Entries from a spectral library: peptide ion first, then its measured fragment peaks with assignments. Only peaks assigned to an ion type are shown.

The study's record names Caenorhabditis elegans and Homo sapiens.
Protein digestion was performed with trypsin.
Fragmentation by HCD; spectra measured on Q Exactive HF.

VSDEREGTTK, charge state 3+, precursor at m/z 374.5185
84.044	11	immonium E-H2O
84.081	100	immonium K-NH3
101.107	5	immonium K
102.055	7	immonium E
129.102	73	y1-H2O
129.112	5	immonium R
130.086	41	y1-NH3
147.112	52	y1
159.113	13	a2
187.108	7	b2
230.151	6	y2-H2O
248.160	11	y2
406.229	4	y4
410.712	4	y7++
488.217	3	b9++
511.741	4	y9++
535.275	5	y5
Assignment confidence: 99%

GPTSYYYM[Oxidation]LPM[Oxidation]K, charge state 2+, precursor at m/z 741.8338
127.086	82	a2
129.102	39	y1-H2O
130.086	14	y1-NH3
136.075	55	immonium Y
147.113	32	y1
155.081	81	b2
228.133	8	a3
238.117	22	b3-H2O
256.129	31	b3
294.147	11	y2
325.150	18	b4-H2O
327.201	47	y3-CH4SO
373.189	9	y3-H2O
391.200	100	y3
440.286	11	y4-CH4SO
474.167	12	int YYM[Oxidation]
504.290	18	y4
587.323	11	y5-CH4SO
750.388	21	y6-CH4SO
814.381	15	y6
913.446	35	y7-CH4SO
977.440	15	y7
1076.512	15	y8-CH4SO
1163.544	14	y9-CH4SO
Assignment confidence: 99%

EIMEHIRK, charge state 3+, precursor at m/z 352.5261
74.060	12	y1++
84.044	45	immonium E-H2O
84.081	25	immonium K-NH3
86.096	100	immonium L/I
102.055	7	a1
104.053	32	immonium M
110.071	15	immonium H
112.087	3	immonium R-NH3
129.102	25	y1-H2O
130.086	17	y1-NH3
147.112	26	y1
215.139	7	a2
303.212	5	y2
398.149	4	int MEH
416.297	12	y3
553.355	11	y4
682.400	7	y5
Assignment confidence: 99%

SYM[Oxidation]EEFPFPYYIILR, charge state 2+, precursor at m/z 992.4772
175.120	14	y1
199.180	9	int II-CO
217.131	3	int FP-CO
223.108	6	a2
227.175	4	int II
245.130	5	int FP
251.102	6	b2
259.074	8	int M[Oxidation]E-H2O
277.085	25	int M[Oxidation]E
288.203	4	y2
311.106	5	int YM[Oxidation]
334.140	3	b3-CH4SO
380.126	6	b3-H2O
388.116	5	int M[Oxidation]EE-H2O
398.136	8	b3
401.285	8	y3
406.126	20	int M[Oxidation]EE
463.184	4	b4-CH4SO
509.174	3	b4-H2O
527.181	8	b4
592.220	6	b5-CH4SO
638.214	5	b5-H2O
920.514	4	y7-NH3
937.554	22	y7
1084.619	4	y8
1181.669	100	y9
1328.737	36	y10
1457.780	10	y11
1586.815	9	y12
Assignment confidence: 99%